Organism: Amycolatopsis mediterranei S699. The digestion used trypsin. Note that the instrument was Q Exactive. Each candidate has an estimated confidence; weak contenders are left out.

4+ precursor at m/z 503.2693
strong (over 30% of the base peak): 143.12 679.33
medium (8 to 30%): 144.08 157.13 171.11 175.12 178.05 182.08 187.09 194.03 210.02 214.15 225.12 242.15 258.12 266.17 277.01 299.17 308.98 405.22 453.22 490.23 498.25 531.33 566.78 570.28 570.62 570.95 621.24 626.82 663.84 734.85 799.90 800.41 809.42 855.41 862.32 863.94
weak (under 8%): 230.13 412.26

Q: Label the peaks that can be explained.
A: y1 175.12, y4 531.33, y4²⁺ 266.17, y6 809.42, y6²⁺ 405.22, y8²⁺ 498.25, y9²⁺ 566.78, y11²⁺ 679.33, y11³⁺ 453.22, y13²⁺ 799.90, y14²⁺ 863.94, b2 171.11, b4 412.26, y12-NH3²⁺ 734.85, y14-NH3²⁺ 855.41, a2 143.12, internal LQ-CO 214.15, internal LQ 242.15, internal GLQ 299.17

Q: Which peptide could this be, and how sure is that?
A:
1. IGLQLQPQHADYDSIRR (prob. 99%)

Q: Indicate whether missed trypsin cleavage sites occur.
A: 1, after R16.

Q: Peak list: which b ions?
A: b2 and b4.

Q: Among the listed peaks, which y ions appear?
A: y1, y4, y6, y8, y9, y11, y13 and y14.